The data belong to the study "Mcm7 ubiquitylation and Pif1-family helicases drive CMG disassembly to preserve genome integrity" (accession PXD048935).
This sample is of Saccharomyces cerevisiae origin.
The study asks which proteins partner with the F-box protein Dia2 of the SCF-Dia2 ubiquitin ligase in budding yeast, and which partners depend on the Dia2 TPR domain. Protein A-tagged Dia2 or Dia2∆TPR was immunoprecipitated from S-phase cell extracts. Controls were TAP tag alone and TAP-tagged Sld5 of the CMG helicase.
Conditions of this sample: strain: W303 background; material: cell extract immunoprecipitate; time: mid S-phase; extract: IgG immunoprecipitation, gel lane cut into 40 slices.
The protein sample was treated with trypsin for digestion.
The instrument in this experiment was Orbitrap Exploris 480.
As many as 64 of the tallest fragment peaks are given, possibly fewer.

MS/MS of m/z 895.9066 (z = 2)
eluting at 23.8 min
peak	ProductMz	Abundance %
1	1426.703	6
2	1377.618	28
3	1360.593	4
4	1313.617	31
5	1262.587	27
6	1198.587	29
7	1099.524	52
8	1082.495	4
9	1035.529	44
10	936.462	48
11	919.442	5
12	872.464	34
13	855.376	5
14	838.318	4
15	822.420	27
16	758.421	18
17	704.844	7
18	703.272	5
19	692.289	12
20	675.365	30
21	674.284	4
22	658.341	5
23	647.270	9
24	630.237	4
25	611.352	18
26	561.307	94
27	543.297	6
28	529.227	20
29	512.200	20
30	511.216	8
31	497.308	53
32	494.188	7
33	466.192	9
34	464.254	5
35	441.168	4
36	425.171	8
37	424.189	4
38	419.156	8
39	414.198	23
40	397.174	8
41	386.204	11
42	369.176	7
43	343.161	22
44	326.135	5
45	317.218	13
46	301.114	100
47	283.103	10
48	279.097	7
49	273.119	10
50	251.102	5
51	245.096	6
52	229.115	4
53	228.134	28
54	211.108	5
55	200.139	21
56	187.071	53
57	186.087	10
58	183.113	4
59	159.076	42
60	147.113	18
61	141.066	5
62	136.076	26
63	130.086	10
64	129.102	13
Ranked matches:
#1 DANLDYYNFNPM(+15.99)GIK | 99%
PTMs: oxidation on M12 | Elemental formula: C80H115N19O26S | Error: +0.3 ppm | Intensity explained: 88% | Backbone bonds with an ion: 11 of 14 | Protein match: DNA polymerase alpha-binding protein (CTF4, Q01454) | Position in protein: 671-685 | Order taken from the database: D1-A2, F9-N10, G13-I14
Explained peaks: 147.113 y1; 317.218 y3; 464.254 y4; 561.307 y5; 822.420 y7; 936.462 y8; 1099.524 y9; 1262.587 y10; 1377.618 y11; 187.071 b2; 301.114 b3; 414.198 b4; 529.227 b5; 692.289 b6; 129.102 y1-18; 130.086 y1-17; 497.308 y5-64; 611.352 y6-64; 758.421 y7-64; 872.464 y8-64; 919.442 y8-17; 1035.529 y9-64; 1082.495 y9-17; 1198.587 y10-64; 1313.617 y11-64; 1360.593 y11-17; 1426.703 y12-64; 283.103 b3-18; 397.174 b4-17; 511.216 b5-18; 512.200 b5-17; 674.284 b6-18; 838.318 b7-17; 159.076 a2; 273.119 a3; 386.204 a4; 186.087 int(AN); 200.139 int(NL-28); 228.134 int(NL); 245.096 int(PM(+15.99)); 251.102 int(DY-28); 279.097 int(DY); 343.161 int(NLD); 136.076 Y immonium